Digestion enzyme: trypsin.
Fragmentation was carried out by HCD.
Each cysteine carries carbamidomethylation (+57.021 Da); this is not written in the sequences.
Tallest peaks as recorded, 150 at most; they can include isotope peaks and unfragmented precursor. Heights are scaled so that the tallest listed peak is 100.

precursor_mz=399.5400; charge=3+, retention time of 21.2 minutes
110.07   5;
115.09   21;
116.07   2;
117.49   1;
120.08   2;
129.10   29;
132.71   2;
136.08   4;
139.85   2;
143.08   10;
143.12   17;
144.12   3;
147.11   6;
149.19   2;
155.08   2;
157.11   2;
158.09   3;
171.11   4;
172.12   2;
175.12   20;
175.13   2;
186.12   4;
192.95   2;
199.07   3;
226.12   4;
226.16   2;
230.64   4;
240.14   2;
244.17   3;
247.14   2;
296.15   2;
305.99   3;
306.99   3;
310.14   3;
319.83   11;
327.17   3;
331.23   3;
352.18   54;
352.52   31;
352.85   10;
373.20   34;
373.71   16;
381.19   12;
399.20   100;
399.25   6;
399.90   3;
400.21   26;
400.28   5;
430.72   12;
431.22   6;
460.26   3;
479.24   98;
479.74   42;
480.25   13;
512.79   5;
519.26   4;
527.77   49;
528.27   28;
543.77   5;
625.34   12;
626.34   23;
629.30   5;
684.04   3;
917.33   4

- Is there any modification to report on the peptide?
  No, nothing to report.

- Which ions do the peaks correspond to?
  175.12 = y1 +R | 331.23 = y2 +R | 460.26 = y3 +E | 230.64 = y3(2+) | 373.20 = y6(2+) +VGE | 430.72 = y7(2+) +D | 479.24 = y8(2+) +P | 319.83 = y8(3+) | 527.77 = y9(2+) +P | 352.18 = y9(3+) | 143.08 = b2 +AA | 240.14 = b3 +P | 157.11 = y1-H2O | 158.09 = y1-NH3 | 629.30 = y5-NH3 | 519.26 = y9-NH3(2+) | 115.09 = a2 | 310.14 = PPD internal | 352.52 = y9(3+) M+1 | 352.85 = y9(3+) M+2 | 373.71 = y6(2+) M+1 | 431.22 = y7(2+) M+1 | 479.74 = y8(2+) M+1 | 480.25 = y8(2+) M+2 | 528.27 = y9(2+) M+1

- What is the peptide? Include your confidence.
  AAPPDVGEERR [near certain, 99%]